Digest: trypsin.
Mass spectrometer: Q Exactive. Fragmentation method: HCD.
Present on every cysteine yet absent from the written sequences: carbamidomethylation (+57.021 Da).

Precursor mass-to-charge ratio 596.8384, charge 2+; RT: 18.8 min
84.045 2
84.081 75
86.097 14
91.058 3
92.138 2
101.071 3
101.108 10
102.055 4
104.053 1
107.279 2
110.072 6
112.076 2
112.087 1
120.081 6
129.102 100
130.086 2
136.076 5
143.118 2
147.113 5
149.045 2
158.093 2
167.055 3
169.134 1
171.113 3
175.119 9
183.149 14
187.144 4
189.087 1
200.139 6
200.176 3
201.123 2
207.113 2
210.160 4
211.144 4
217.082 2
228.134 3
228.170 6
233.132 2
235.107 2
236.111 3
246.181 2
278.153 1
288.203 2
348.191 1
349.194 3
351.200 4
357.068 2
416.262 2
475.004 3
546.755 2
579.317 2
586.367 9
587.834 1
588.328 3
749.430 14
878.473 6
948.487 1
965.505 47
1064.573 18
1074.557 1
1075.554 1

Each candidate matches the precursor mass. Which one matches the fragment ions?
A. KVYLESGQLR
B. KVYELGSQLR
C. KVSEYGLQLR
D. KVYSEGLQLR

Candidate C.

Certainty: high, 99%
Peak identities:
- y1, 175.119
- y2, 288.203
- y3, 416.262
- y5, 586.367
- y6, 749.430
- y7, 878.473
- y8, 965.505
- y9, 1064.573
- b2, 228.170
- y1-17, 158.093
- y8-17, 948.487
- b2-18, 210.160
- b2-17, 211.144
- a1, 101.108
- a2, 200.176
- parent-18^2, 587.834
- parent-17^2, 588.328
- imm(E-18), 84.045
- imm(K-17), 84.081
- imm(L/I), 86.097
- imm(Q), 101.071
- imm(E), 102.055
- imm(R-17), 112.087
- imm(Y), 136.076